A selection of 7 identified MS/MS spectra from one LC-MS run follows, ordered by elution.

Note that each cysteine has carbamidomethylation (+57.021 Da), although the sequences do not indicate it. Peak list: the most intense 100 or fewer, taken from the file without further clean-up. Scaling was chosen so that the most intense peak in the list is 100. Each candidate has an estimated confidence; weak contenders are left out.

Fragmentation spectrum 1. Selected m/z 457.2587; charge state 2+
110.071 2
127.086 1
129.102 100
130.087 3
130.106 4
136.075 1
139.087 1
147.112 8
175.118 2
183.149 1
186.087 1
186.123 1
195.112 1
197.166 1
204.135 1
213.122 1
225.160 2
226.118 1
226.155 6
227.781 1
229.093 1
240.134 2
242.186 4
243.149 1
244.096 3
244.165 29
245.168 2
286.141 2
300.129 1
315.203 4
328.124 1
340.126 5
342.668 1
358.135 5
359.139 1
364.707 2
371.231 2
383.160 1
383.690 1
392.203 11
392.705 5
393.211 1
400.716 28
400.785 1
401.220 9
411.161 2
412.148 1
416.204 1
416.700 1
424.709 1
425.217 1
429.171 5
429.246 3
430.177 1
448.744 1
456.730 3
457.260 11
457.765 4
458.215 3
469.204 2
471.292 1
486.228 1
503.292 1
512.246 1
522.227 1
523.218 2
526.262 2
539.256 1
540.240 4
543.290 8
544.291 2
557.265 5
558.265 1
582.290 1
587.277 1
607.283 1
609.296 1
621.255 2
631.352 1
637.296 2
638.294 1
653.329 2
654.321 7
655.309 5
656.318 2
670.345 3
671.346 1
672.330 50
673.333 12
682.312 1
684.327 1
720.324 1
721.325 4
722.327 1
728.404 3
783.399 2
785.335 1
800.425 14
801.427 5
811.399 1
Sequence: LKENNAPK - 99%
Bonds covered: 7 of 7 | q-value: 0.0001 | Order taken from the database: none
Annotation:
129.102 y1-H2O
130.087 y1-NH3
130.106 y1-H2O M+1
147.112 y1
186.087 int(NA)
225.160 b2-NH3
226.155 y2-H2O
229.093 int(NN)
242.186 b2
244.165 y2
245.168 y2 M+1
300.129 int(NNA)
315.203 y3
340.126 int(ENN-H2O)
358.135 int(ENN)
359.139 int(ENN) M+1
371.231 b3
392.203 y7-NH3++
392.705 y7-NH3++ M+1
400.716 y7++
401.220 y7++ M+1
429.171 int(ENNA)
429.246 y4
430.177 int(ENNA) M+1
448.744 prec-NH3++
457.260 prec++
457.765 prec++ M+1
486.228 int(KENN)
526.262 y5-NH3
543.290 y5
544.291 y5 M+1
582.290 b5-NH3
653.329 b6-NH3
654.321 y6-H2O
655.309 y6-NH3
656.318 y6-NH3 M+1
670.345 b6
671.346 b6 M+1
672.330 y6
673.333 y6 M+1
783.399 y7-NH3
800.425 y7
801.427 y7 M+1

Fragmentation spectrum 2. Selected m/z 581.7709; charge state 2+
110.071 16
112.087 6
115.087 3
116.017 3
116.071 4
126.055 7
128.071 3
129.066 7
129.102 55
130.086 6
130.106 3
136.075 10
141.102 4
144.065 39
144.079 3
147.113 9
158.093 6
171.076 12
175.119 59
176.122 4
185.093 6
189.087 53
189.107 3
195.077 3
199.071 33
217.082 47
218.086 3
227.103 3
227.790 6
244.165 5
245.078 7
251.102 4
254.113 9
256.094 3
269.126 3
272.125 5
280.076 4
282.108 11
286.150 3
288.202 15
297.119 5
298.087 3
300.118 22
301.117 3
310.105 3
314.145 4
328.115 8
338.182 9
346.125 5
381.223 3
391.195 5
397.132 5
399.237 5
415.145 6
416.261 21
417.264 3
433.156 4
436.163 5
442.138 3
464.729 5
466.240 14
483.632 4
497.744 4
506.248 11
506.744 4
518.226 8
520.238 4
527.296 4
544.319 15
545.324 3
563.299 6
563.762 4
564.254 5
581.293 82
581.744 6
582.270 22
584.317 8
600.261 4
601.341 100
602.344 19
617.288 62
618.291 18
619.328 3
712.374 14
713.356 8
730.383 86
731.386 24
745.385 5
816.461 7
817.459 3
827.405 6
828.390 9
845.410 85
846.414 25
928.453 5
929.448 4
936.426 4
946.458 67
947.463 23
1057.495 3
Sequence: DTTDEGQQLR - 99%
Bonds covered: 8 of 9 | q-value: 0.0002 | Order taken from the database: D1-T2
Annotation:
112.087 Imm-R-NH3
158.093 y1-NH3
175.119 y1
176.122 y1 M+1
189.087 a2
199.071 b2-H2O
217.082 b2
218.086 b2 M+1
245.078 int(DE)
288.202 y2
300.118 b3-H2O
314.145 int(GQQ)
328.115 int(TDE-H2O)
346.125 int(TDE)
399.237 y3-NH3
415.145 b4-H2O
416.261 y3
417.264 y3 M+1
433.156 b4
464.729 y8-H2O++
527.296 y4-NH3
544.319 y4
545.324 y4 M+1
584.317 y5-NH3
601.341 y5
602.344 y5 M+1
712.374 y6-H2O
713.356 y6-NH3
730.383 y6
731.386 y6 M+1
827.405 y7-H2O
828.390 y7-NH3
845.410 y7
846.414 y7 M+1
928.453 y8-H2O
946.458 y8
947.463 y8 M+1

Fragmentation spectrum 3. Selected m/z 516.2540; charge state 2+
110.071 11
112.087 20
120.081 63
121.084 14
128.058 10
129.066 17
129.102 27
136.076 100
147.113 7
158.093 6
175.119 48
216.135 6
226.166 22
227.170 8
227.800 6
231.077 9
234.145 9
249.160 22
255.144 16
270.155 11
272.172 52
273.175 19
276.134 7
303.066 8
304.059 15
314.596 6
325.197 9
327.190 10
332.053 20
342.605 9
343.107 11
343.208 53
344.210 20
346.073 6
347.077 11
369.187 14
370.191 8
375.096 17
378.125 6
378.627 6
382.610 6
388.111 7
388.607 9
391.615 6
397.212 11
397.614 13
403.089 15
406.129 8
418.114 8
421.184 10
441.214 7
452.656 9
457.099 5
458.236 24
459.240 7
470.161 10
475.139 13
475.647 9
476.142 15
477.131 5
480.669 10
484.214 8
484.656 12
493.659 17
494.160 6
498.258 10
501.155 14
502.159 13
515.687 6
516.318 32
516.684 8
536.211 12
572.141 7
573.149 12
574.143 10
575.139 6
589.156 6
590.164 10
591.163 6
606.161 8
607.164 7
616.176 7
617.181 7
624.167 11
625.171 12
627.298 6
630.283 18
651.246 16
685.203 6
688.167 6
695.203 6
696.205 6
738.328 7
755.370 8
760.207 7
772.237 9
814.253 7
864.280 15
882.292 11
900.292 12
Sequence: YLQETYSK - 99%
Bonds covered: 6 of 7 | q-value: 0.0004 | Order taken from the database: Y1-L2
Annotation:
129.102 y1-H2O
136.076 Imm-Y
147.113 y1
216.135 y2-H2O
234.145 y2
249.160 a2
397.212 y3
498.258 y4
627.298 y5
738.328 y6-NH3
755.370 y6

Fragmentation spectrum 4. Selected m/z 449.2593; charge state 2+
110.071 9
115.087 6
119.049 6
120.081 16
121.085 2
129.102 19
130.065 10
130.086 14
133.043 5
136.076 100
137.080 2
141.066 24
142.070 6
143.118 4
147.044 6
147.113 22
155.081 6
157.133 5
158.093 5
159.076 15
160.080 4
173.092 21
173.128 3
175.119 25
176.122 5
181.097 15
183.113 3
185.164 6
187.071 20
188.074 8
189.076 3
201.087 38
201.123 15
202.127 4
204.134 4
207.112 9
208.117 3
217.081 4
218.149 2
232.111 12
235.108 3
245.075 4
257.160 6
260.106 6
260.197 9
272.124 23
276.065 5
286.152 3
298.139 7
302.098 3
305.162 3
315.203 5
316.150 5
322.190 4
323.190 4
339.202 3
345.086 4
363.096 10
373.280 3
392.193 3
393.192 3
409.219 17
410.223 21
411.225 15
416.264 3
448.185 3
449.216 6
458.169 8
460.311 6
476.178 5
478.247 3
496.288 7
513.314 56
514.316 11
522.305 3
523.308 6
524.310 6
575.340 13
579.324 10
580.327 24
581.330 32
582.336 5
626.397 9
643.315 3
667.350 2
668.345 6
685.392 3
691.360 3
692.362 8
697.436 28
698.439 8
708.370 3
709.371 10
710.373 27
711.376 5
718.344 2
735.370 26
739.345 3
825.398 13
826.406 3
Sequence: AEALPLQR - 99%
Bonds covered: 5 of 7 | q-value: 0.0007 | Order taken from the database: A1-E2, L6-Q7
Annotation:
158.093 y1-NH3
173.092 a2
175.119 y1
176.122 y1 M+1
201.087 b2
257.160 y4++
272.124 b3
286.152 y2-NH3
339.202 int(PLQ)
411.225 int(EALP)
416.264 y3
496.288 y4-NH3
513.314 y4
514.316 y4 M+1
626.397 y5
697.436 y6
698.439 y6 M+1
Another precursor seems to contribute: ADEGISFR, 2+, precursor 447.72. Ions: b2 187.071, y2 322.190, y3 409.219, y4 522.305, y5 579.324, y6 708.370

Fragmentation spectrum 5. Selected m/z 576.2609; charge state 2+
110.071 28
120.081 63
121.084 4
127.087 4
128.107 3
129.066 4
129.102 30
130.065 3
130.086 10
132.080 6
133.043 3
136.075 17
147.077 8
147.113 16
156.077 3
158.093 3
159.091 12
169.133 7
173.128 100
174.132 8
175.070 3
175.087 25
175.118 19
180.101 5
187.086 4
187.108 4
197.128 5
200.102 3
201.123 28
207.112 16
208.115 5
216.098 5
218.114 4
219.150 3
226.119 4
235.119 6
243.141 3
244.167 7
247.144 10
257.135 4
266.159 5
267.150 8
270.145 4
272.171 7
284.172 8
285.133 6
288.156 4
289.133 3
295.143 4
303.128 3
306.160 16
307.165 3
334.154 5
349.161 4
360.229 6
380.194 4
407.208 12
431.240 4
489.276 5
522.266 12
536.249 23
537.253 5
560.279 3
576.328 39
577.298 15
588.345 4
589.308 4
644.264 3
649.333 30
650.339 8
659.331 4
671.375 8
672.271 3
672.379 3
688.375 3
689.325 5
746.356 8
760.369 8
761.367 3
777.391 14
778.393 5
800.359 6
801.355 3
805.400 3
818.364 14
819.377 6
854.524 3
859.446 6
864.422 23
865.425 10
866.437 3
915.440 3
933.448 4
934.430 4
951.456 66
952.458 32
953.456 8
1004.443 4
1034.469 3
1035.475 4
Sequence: FWEEEFHK - 99%
Bonds covered: 7 of 7 | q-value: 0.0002 | Order taken from the database: none
Annotation:
110.071 Imm-H
120.081 Imm-F
121.084 Imm-F M+1
129.102 y1-H2O
130.086 y1-NH3
147.113 y1
159.091 Imm-W
266.159 y2-H2O
284.172 y2
306.160 a2
307.165 a2 M+1
334.154 b2
431.240 y3
560.279 y4
689.325 y5
800.359 y6-H2O
818.364 y6
1004.443 y7

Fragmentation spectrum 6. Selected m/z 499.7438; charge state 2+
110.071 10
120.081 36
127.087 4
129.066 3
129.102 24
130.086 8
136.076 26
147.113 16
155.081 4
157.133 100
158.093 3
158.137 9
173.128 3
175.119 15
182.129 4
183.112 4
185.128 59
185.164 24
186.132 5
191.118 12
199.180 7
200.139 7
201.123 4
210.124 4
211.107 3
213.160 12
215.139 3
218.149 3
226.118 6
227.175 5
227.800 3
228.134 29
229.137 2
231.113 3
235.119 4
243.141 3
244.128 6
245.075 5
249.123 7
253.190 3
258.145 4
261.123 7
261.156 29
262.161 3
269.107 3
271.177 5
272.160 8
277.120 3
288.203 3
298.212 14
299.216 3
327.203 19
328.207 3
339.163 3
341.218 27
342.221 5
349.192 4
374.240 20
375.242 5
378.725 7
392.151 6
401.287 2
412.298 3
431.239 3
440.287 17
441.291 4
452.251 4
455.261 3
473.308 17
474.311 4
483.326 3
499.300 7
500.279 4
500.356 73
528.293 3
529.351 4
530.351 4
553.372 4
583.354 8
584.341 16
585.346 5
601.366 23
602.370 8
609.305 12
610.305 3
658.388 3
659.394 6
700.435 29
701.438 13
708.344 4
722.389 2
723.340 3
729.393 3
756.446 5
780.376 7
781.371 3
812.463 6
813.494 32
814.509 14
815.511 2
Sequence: AFDEFLEK - 90%
Bonds covered: 3 of 7 | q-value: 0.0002 | Order taken from the database: A1-F2, D3-L6
Annotation:
120.081 Imm-F
129.102 y1-H2O
130.086 y1-NH3
147.113 y1
191.118 a2
258.145 y2-H2O
723.340 b6
780.376 y6
Another precursor seems to contribute: ALGPEQLLR, 2+, precursor 498.79. Ions: y1 175.119, b2 185.128, y2 288.203, y3 401.287, y4 529.351, y5 658.388, y7 812.463

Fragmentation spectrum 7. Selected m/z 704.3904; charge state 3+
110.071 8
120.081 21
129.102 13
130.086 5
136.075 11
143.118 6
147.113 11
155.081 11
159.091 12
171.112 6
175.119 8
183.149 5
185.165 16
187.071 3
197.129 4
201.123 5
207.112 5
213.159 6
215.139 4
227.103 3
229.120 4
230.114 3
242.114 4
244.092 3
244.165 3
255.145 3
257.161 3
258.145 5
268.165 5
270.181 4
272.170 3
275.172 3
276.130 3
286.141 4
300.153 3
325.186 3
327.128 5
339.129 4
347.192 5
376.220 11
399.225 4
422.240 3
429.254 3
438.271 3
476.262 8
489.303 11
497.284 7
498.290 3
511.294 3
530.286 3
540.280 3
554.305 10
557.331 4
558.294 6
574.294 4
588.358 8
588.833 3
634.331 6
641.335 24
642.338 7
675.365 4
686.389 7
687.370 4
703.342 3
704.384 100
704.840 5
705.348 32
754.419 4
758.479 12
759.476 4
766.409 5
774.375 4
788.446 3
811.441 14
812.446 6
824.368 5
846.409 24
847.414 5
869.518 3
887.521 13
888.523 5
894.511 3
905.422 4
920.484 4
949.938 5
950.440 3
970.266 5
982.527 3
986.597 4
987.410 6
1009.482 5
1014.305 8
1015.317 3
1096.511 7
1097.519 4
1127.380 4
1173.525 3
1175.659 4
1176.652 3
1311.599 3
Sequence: GLPGIAGALGEPGPLGISGPPGAR - 99%
Bonds covered: 12 of 23 | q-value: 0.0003 | Order taken from the database: G1-L2, A6-E11, P12-G13, P14-L15, P20-A23
Annotation:
143.118 a2
171.112 b2
175.119 y1
268.165 b3
325.186 b4
438.271 b5
497.284 y5
498.290 y5 M+1
511.294 y11++
554.305 y6
641.335 y7
642.338 y7 M+1
754.419 y8
811.441 y9
812.446 y9 M+1
1175.659 y13

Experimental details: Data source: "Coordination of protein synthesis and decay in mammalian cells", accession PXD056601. The sample originates from Mus musculus. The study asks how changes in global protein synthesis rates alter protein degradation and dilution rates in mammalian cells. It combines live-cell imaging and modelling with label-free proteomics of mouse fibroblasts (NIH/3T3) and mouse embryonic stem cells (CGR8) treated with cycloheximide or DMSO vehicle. For digestion, trypsin was used. These are HCD spectra acquired on Orbitrap Exploris 480.